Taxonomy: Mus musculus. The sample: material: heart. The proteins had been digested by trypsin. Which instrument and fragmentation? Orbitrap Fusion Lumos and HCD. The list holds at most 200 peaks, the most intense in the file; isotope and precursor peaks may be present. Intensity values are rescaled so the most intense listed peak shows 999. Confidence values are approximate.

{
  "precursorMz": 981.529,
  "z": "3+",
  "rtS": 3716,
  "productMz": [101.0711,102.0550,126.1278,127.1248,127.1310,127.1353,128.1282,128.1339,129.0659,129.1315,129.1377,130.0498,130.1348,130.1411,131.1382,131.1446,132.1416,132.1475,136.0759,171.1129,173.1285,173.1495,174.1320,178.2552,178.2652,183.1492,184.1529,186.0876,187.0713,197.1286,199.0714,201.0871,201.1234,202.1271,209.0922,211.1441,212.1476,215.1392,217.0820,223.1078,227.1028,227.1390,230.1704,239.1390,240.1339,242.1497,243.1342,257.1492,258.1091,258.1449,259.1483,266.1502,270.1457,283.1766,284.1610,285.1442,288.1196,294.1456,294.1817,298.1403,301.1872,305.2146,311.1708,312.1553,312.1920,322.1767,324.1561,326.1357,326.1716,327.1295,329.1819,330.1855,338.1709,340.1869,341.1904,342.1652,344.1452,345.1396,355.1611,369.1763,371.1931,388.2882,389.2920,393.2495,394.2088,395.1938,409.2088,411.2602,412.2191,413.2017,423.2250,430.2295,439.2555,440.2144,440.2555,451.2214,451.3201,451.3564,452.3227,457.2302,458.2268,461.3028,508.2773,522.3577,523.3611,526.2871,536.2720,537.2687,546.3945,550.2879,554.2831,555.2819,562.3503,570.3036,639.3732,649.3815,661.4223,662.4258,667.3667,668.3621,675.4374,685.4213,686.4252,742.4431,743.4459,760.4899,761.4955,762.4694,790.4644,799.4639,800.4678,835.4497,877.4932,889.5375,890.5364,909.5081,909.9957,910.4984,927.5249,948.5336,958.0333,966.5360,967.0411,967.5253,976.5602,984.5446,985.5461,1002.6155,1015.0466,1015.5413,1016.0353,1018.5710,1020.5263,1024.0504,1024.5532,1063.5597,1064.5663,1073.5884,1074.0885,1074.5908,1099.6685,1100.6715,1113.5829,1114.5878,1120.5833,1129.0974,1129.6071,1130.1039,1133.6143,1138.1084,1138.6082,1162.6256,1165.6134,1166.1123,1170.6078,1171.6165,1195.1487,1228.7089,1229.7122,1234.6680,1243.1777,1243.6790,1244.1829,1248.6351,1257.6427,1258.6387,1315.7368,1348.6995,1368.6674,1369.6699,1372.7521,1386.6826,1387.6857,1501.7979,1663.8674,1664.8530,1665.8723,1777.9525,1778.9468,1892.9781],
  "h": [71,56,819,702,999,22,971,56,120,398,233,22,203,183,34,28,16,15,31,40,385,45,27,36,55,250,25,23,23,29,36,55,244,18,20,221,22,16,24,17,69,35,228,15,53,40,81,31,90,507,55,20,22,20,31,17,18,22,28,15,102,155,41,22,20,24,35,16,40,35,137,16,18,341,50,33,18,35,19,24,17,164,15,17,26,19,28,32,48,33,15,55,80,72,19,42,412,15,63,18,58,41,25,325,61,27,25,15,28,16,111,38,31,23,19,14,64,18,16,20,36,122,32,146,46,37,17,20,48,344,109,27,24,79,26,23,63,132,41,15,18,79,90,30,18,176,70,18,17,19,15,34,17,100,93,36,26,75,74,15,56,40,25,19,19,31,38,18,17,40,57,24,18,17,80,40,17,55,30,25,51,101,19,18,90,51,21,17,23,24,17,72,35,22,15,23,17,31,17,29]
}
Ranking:
#1 SLGAEPLEVDLK(+304.21)ESGEGQGGYAK(+304.21) (confidence 0.99)
Mods: a TMTpro tag on K12 and a TMTpro tag on K23; Formula: C116[13C]14H210N28[15N]4O44; Matched intensity: 84%; Cleavages seen: 20 of 22; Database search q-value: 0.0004; Precursor neutral mass: 2941.565 Da; Residues whose order the peaks leave open: S1-L2, P6-L7
Assignments: 101.0711 Imm-Q, 102.0550 Imm-E, 126.1278 reporter, 127.1248 reporter, 127.1310 reporter, 127.1353 reporter, 128.1282 reporter, 128.1339 reporter, 129.0659 internal GA, 129.1315 reporter, 129.1377 reporter, 130.1348 reporter, 130.1411 reporter, 131.1382 reporter, 131.1446 reporter, 132.1416 reporter, 132.1475 reporter, 136.0759 Imm-Y, 171.1129 internal LG, 173.1285 a2+, 174.1320 a2+ isotope, 183.1492 internal PL-CO, 184.1529 internal PL-CO isotope, 186.0876 internal GQ, 187.0713 internal GE, 199.0714 internal ES-H2O, 201.0871 internal AE, 201.1234 b2+, 202.1271 b2+ isotope, 209.0922 internal EP-H2O, 211.1441 internal PL, 212.1476 internal PL isotope, 215.1392 internal LE-CO, 217.0820 internal ES, 227.1028 internal EP, 240.1339 b3-H2O+, 242.1497 internal LGA, 243.1342 internal LE, 258.1091 internal GAE, 258.1449 b3+, 259.1483 b3+ isotope, 298.1403 internal AEP, 301.1872 a4+, 305.2146 cleaved tag, 311.1708 b4-H2O+, 322.1767 internal EPL-H2O, 326.1357 internal EVD-H2O, 329.1819 b4+, 330.1855 b4+ isotope, 340.1869 internal EPL, 341.1904 internal EPL isotope, 344.1452 internal EVD, 355.1611 internal GAEP, 371.1931 internal LGAE, 430.2295 a5+, 439.2555 internal PLEV, 440.2144 b5-H2O+, 440.2555 internal PLEV isotope, 451.3201 y1+, 452.3227 y1+ isotope, 457.2302 internal LEVD, 458.2268 b5+, 522.3577 y2+, 523.3611 y2+ isotope, 537.2687 b6-H2O+, 546.3945 internal LK(+304.21), 554.2831 internal PLEVD, 555.2819 internal PLEVD isotope, 562.3503 internal K(+304.21)E, 649.3815 internal K(+304.21)ES, 661.4223 internal DLK(+304.21), 662.4258 internal DLK(+304.21) isotope, 667.3667 internal PLEVDL, 668.3621 b7+, 675.4374 internal LK(+304.21)E, 685.4213 y3+, 686.4252 y3+ isotope, 742.4431 y4+, 743.4459 y4+ isotope, 760.4899 internal VDLK(+304.21), 761.4955 internal VDLK(+304.21) isotope, 762.4694 internal LK(+304.21)ES, 790.4644 internal DLK(+304.21)E, 799.4639 y5+, 800.4678 y5+ isotope, 909.9957 y12++, 910.4984 y6-NH3+, 927.5249 y6+, 958.0333 y13-NH3++, 966.5360 y13++, 967.0411 y13++ isotope, 967.5253 y7-NH3+, 984.5446 y7+, 985.5461 y7+ isotope, 1015.0466 y14-H2O++, 1015.5413 y14-H2O++ isotope, 1016.0353 y14-H2O++ 2nd isotope, 1024.0504 y14++, 1024.5532 y14++ isotope, 1063.5597 b18-H2O++, 1073.5884 y15++, 1074.0885 y15++ isotope, 1074.5908 y15++ 2nd isotope, 1113.5829 y8+, 1114.5878 y8+ isotope, 1129.0974 y16-H2O++, 1129.6071 y16-H2O++ isotope, 1130.1039 y16-H2O++ 2nd isotope, 1138.1084 y16++, 1138.6082 y16++ isotope, 1170.6078 y9+, 1171.6165 y9+ isotope, 1234.6680 y18-NH3++, 1243.1777 y18++, 1243.6790 y18++ isotope, 1244.1829 y18++ 2nd isotope, 1257.6427 y10+, 1258.6387 y10+ isotope, 1368.6674 y11-H2O+, 1369.6699 y11-H2O+ isotope, 1386.6826 y11+, 1387.6857 y11+ isotope